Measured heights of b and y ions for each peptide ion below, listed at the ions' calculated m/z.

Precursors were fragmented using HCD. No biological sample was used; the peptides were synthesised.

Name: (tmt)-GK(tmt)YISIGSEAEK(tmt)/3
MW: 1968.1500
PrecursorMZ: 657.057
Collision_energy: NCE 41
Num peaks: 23
287.192 6 b1
322.728 12 b2++
376.276 100 y1
404.260 42 b3++
460.802 42 b4++
504.318 77 b5++
505.318 39 y2
560.860 12 b6++
576.355 38 y3
589.371 26 b7++
632.887 15 b8++
644.450 11 b2
697.408 19 b9++
705.398 12 y4
732.927 8 b10++
792.430 15 y5
797.448 7 b11++
807.513 12 b3
849.452 42 y6
920.597 8 b4
962.536 9 y7
1007.629 9 b5
1049.568 15 y8

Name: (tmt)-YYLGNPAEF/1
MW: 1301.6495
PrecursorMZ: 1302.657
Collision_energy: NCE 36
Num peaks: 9
166.086 2 y1
393.234 94 b1
463.219 5 y4
556.297 100 b2
669.381 41 b3
726.402 47 b4
840.445 50 b5
937.498 6 b6
1008.535 4 b7

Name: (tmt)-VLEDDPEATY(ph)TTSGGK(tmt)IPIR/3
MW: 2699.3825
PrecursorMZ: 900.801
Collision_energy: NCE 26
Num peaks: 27
175.119 9 y1
329.239 9 b1
385.256 24 y3
442.323 3 b2
456.813 4 y6++
485.324 4 y7++
498.340 3 y4
528.840 2 y8++
571.365 5 b3
579.364 2 y9++
629.888 3 y10++
686.392 13 b4
801.419 72 b5
801.926 2 y12++
837.445 13 y13++
901.966 32 y14++
950.493 100 y15++
969.641 3 y7
1008.006 12 y16++
1027.515 6 b7
1065.520 2 y17++
1102.032 5 b16++
1130.041 2 y18++
1157.720 3 y9
1158.574 15 b17++
1186.583 6 y19++
1263.643 7 b19++

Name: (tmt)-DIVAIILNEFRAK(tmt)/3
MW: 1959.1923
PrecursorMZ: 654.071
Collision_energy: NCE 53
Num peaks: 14
345.197 100 b1
375.745 6 y4++
376.276 18 y1
447.313 23 y2
458.281 49 b2
557.350 51 b3
628.387 65 b4
741.471 19 b5
750.482 4 y4
854.555 3 b6
993.568 2 y6
1106.652 2 y7
1219.736 2 y8
1332.820 1 y9

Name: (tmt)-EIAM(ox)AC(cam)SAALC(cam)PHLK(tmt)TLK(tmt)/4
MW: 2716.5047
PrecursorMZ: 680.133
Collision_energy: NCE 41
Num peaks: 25
359.213 20 b1
376.276 38 y1
399.941 7 y6+++
432.292 7 y7+++
472.297 28 b2
474.336 22 y4++
489.360 11 y2
530.878 37 y5++
543.334 92 b3
590.407 19 y3
599.408 42 y6++
647.934 100 y7++
690.369 49 b4
727.950 27 y8++
761.406 39 b5
784.492 14 y9++
820.010 13 y10++
855.529 6 y11++
899.045 6 y12++
921.437 3 b6
947.665 10 y4
1008.469 4 b7
1060.749 5 y5
1150.543 4 b9
1294.861 7 y7

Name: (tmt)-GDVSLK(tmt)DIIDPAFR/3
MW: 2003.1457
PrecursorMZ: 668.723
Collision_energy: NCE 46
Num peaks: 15
175.119 26 y1
287.192 3 b1
322.187 4 y2
393.224 2 y3
402.219 27 b2
490.277 100 y4
501.287 8 b3
529.834 3 b6++
587.348 32 b7++
588.319 13 b4
643.890 4 b8++
700.432 2 b9++
701.403 5 b5
757.945 6 b10++
831.472 2 y7

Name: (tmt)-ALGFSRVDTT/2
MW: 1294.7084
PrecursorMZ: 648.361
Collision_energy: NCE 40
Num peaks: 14
120.066 7 y1
221.113 8 y2
301.207 72 b1
414.291 33 b2
431.261 32 b6++
471.313 53 b3
480.795 7 b7++
538.309 100 b8++
588.832 7 b9++
618.381 64 b4
705.413 22 b5
825.410 3 y7
882.432 16 y8
995.516 15 y9